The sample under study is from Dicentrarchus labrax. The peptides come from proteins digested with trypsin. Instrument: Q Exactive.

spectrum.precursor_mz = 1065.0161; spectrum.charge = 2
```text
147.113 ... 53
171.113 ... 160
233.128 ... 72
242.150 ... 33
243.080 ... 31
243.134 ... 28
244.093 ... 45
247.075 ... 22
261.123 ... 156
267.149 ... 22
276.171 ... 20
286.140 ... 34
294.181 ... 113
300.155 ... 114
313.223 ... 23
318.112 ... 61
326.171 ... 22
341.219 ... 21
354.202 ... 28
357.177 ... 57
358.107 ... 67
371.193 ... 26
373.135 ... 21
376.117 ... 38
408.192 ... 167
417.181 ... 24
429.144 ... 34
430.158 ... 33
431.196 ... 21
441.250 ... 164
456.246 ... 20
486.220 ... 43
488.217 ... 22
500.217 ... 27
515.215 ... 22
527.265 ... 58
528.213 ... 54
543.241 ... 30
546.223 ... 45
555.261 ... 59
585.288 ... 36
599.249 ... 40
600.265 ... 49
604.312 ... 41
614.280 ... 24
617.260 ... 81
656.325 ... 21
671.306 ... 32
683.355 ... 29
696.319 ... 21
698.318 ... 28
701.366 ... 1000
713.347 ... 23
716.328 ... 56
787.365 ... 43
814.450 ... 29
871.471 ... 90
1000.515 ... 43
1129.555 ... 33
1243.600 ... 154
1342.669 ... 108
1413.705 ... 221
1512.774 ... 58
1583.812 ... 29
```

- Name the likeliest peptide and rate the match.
  GLEMDAVAVNEEGIPYFFK (0.99)

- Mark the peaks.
  147.113,y1
171.113,b2
233.128,internal PY-CO
242.150,internal AVA
243.134,internal LE
244.093,internal NE
247.075,internal MD
261.123,internal PY
276.171,y2-H2O
286.140,internal DAV
294.181,y2
300.155,b3
318.112,internal MDA
341.219,internal AVAV
357.177,internal DAVA
358.107,internal EMD-H2O
373.135,internal NEE
376.117,internal EMD
408.192,internal PYF
417.181,internal MDAV
430.158,internal NEEG
431.196,b4
441.250,y3
528.213,b5-H2O
546.223,b5
555.261,internal PYFF
599.249,b6-H2O
604.312,y4
617.260,b6
698.318,b7-H2O
701.366,y5
716.328,b7
787.365,b8
814.450,y6
871.471,y7
1000.515,y8
1129.555,y9
1243.600,y10
1342.669,y11
1413.705,y12
1512.774,y13
1583.812,y14